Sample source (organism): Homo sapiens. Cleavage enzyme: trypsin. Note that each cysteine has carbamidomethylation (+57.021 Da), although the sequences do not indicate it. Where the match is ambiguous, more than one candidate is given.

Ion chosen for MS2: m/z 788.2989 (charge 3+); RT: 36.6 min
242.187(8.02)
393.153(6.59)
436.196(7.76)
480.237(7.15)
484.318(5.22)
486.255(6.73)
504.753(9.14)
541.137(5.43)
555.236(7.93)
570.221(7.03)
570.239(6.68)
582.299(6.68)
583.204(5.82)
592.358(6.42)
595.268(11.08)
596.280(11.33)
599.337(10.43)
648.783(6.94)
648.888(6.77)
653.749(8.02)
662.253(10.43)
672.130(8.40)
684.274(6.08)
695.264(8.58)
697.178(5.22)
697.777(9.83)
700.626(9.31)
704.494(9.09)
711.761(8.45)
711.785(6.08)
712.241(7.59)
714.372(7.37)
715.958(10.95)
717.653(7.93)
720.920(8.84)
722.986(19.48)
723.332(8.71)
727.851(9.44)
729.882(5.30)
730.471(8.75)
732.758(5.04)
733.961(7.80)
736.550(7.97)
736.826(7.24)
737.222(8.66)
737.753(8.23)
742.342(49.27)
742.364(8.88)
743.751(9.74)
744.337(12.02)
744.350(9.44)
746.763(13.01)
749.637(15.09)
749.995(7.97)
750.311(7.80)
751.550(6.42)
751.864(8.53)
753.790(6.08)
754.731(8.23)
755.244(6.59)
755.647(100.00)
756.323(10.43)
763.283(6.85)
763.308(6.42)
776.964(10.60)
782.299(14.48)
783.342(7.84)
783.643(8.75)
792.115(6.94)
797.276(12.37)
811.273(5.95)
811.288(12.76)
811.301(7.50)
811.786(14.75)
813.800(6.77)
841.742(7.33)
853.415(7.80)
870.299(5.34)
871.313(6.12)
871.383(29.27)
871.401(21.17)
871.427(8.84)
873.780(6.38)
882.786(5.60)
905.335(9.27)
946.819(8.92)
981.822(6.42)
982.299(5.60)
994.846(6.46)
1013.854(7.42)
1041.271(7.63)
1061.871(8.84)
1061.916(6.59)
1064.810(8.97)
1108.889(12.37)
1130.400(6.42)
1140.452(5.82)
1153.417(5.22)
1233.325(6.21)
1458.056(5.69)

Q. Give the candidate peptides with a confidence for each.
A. {"LKLEDDS(ph)EES(ph)DAEFDEGFK": "99%"}

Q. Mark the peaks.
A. y4+ (480.237), y5+ (595.268), y6+ (742.342), y7+ (871.383), y7++ (436.196), y14++ (882.786), b2+ (242.187), b4+ (484.318), b5+ (599.337), b6+ (714.372), b9++ (570.221), b12++ (746.763), b13++ (811.288), b18++ (1108.889), y12-H2O++ (732.758), y14-H2O++ (873.780), b11-H3PO4++ (662.253), b12-H3PO4++ (697.777), b12-H2O++ (737.753), p-H3PO4+++ (755.647), p-H2O+++ (782.299), int. KLED (486.255), b13++ isotope (811.786)

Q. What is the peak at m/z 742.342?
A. The ion y6+ accounts for m/z 742.342: the last 6 residues (FDEGFK), charge 1+.

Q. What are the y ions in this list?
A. y4, y5, y6, y7 and y14.

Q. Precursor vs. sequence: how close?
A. m/z calculated: 788.3011. Resulting error: -2.8 ppm.

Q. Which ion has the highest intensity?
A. The ion observed at m/z 755.647 is p-H3PO4+++. It represents the whole peptide after loss of phosphoric acid.